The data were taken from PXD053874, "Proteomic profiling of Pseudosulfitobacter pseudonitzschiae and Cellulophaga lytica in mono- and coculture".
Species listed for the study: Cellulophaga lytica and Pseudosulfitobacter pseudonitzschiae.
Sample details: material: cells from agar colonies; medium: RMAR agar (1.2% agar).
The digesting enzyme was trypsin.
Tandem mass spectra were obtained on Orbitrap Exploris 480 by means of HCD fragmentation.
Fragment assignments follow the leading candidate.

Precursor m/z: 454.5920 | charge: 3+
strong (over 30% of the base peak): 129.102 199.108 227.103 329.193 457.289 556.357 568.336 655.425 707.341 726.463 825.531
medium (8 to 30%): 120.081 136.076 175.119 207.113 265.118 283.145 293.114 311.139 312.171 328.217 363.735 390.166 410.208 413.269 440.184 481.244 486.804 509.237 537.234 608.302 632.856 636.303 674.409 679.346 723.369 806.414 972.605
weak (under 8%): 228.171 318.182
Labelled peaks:
175.119: y1 +R
329.193: y3 +PG
457.289: y4 +K
556.357: y5 +V
655.425: y6 +V
328.217: y6++
726.463: y7 +A
363.735: y7++
825.531: y8 +V
413.269: y8++
972.605: y9 +F
486.804: y9++
568.336: y10++ +Y
632.856: y11++ +E
227.103: b2 +PE
390.166: b3 +Y
537.234: b4 +F
636.303: b5 +V
707.341: b6 +A
806.414: b7 +V
199.108: a2
509.237: a4
679.346: a6
228.171: VK internal
265.118: EY-CO internal
283.145: YF-CO internal
293.114: EY internal
311.139: YF internal
318.182: FVA internal
410.208: YFV internal
440.184: EYF internal
481.244: YFVA internal
120.081: imm. F
136.076: imm. Y
Putative IDs:
* PEYFVAVVKPGR (99%)
Mass error: +2.8 ppm | Bonds covered: 10 of 11 | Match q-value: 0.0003 | From protein: Large ribosomal subunit protein uL16 (rplP, F0REZ9) | Protein's organism: Cellulophaga lytica | Neutral mass: 1360.754 Da | Cleavage: one end was not made by the enzyme